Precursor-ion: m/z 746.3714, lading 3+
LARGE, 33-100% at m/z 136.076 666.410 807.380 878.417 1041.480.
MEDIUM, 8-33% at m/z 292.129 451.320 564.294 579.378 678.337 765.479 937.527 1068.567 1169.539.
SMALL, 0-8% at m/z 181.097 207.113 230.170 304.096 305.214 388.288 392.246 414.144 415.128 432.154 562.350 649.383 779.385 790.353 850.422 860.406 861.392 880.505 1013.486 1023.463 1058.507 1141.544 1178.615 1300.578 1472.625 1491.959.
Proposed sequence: [TMTpro]-SGDNEAYQMGDVSQK[TMTpro] (prob. 0.99)
Chemical formula: C81[13C]14H151N21[15N]4O34S
Backbone bonds with an ion: 13 of 14
From protein: Single-stranded DNA-binding protein, mitochondrial (Ssbp1, P28042)
Observed mass: 2236.092 Da
Assignments:
878.417  b6
807.380  b5
666.410  y3
136.076  Imm-Y
1041.480  b7
451.320  y1
937.527  y6
678.337  b4
1169.539  b8
579.378  y2
292.129  int YQ
564.294  b3
1068.567  y7
765.479  y4
850.422  a6
1013.486  a7
880.505  y5
790.353  b5-NH3
779.385  a5
562.350  y2-NH3
861.392  b6-NH3
304.096  int MGD
649.383  y3-NH3
305.214  whole tag
1300.578  b9
392.246  b1
1472.625  b11
432.154  int QMGD
1023.463  b7-H2O
860.406  b6-H2O
1141.544  a8
1178.615  y8-H2O

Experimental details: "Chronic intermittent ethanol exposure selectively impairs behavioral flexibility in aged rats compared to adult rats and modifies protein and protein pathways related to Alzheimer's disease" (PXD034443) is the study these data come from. The sample derives from Rattus norvegicus. The sample: material: hippocampus; time: aged (70 weeks old at start); tmt mix: ethanol gavage and water gavage rats; fraction: 15. Digest: trypsin. Data acquired on Q Exactive HF.